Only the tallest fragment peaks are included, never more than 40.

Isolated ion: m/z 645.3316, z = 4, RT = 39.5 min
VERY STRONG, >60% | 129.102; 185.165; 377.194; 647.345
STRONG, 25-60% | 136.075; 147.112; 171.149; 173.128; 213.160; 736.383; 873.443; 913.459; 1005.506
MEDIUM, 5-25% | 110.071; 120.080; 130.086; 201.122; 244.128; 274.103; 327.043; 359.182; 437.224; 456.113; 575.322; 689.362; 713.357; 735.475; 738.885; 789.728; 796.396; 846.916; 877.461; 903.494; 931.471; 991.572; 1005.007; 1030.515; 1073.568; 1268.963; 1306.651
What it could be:
#1 VLNDKFGITDGLMTTVHSTTATQK, probability 90%
Calculated monoisotopic mass: 2577.3109 Da
Precursor error: -5.3 ppm
Explained intensity: 50%
Bond coverage: 7 of 23
Order not fixed by the main ion series: V1-L2, N3-K5, G7-T14, T15-V16, S18-Q23
Peaks accounted for: {"a2": 185.17, "y1-H2O": 129.10, "y8": 873.44, "y19^2+ isotope": 1005.51, "y1": 147.11, "y7": 736.38, "b17-NH3^2+": 913.46, "b2": 213.16, "y18^2+": 931.47, "Imm-F": 120.08, "internal-TDG": 274.10, "Imm-H": 110.07, "y19^2+": 1005.01, "y10": 1073.57, "y8^2+": 437.22, "y1-NH3": 130.09}

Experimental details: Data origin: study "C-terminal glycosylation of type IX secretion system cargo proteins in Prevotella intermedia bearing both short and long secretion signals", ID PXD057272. The sample was taken from Prevotella intermedia ATCC 25611 = DSM 20706. Experimental condition: strain: ATCC 25611; medium: brain-heart infusion and tryptic soy broth with hemin, vitamin K and cysteine; time: 24 h growth. Proteins were proteolysed with trypsin. Which instrument? Orbitrap Fusion Lumos.